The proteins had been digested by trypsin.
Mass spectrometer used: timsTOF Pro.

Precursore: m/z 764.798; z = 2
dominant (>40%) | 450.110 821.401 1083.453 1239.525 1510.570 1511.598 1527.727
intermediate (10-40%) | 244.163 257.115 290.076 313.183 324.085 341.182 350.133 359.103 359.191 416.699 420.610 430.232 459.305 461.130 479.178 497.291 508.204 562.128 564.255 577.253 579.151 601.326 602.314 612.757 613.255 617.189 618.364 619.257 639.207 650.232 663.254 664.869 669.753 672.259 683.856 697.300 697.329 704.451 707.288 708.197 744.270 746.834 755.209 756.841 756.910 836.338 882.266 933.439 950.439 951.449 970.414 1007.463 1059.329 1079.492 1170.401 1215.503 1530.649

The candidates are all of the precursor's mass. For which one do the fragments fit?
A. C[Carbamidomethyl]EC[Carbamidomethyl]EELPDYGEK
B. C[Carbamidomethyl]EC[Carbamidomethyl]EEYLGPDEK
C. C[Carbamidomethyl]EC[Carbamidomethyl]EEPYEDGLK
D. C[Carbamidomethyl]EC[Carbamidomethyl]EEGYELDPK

Result: D, C[Carbamidomethyl]EC[Carbamidomethyl]EEGYELDPK. b and y ions with a match: 8 for A, 8 for B, 8 for C and 12 for D.

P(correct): 0.99
Explained peaks: 244.16 y2, 359.19 y3, 601.33 y5, 821.40 y7, 950.44 y8, 1079.49 y9, 1239.53 y10, 290.08 b2, 450.11 b3, 579.15 b4, 708.20 b5, 1170.40 b9, 341.18 y3-18, 350.13 internal EGY, 479.18 internal EEGY